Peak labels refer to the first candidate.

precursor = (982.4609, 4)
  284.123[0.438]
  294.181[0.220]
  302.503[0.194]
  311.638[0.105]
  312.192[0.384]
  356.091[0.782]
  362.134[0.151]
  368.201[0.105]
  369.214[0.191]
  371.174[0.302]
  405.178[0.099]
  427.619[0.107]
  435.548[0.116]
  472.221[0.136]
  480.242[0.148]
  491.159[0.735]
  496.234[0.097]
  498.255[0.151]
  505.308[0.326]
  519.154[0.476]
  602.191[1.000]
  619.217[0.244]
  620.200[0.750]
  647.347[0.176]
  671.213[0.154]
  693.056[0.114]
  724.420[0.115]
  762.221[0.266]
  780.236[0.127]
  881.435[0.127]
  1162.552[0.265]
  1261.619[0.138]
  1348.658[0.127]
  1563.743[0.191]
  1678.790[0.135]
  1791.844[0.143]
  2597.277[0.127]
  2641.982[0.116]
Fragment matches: [(505.308, "y(4)"), (881.435, "y(7) +NFD"), (1162.552, "y(10) +GSH"), (1261.619, "y(11) +V"), (1348.658, "y(12) +S"), (1563.743, "y(15) +GSA"), (1678.790, "y(16) +D"), (1791.844, "y(17) +L"), (356.091, "b(3) +C(+39.99)PD"), (519.154, "b(4) +Y"), (620.200, "b(5) +T"), (780.236, "b(6) +C(+57.02)"), (602.191, "b(5)-18"), (762.221, "b(6)-18"), (491.159, "a(4)"), (284.123, "PAD internal"), (294.181, "PIT-18 internal"), (312.192, "PIT internal"), (371.174, "C(+57.02)PI internal"), (472.221, "TC(+57.02)PI internal"), (498.255, "PADIT internal")]
Candidate: C(+39.99)PDYTC(+57.02)PITFSSPADITILLDGSASVGSHNFDTTKR (confidence 40%)
Neutral mass: 3925.814 Da

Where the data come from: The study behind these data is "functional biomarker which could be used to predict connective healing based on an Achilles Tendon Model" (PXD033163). The sample is from Homo sapiens. Pulverized tendon solubilized in urea/NaCl/ProteaseMAX with bead disruption, reduced, alkylated, trypsin digested overnight, C18 cleanup; C18 EASY-spray nanoLC on Ultimate 3000 with Q Exactive HF, data-dependent HCD; label-free quantification. Sample conditions: material: Achilles tendon biopsy; clinical group: acute Achilles tendon rupture; method: C18 nanoLC, Q Exactive HF, data-dependent HCD. Peptides were produced with trypsin as the protease. MS/MS fragmentation: HCD.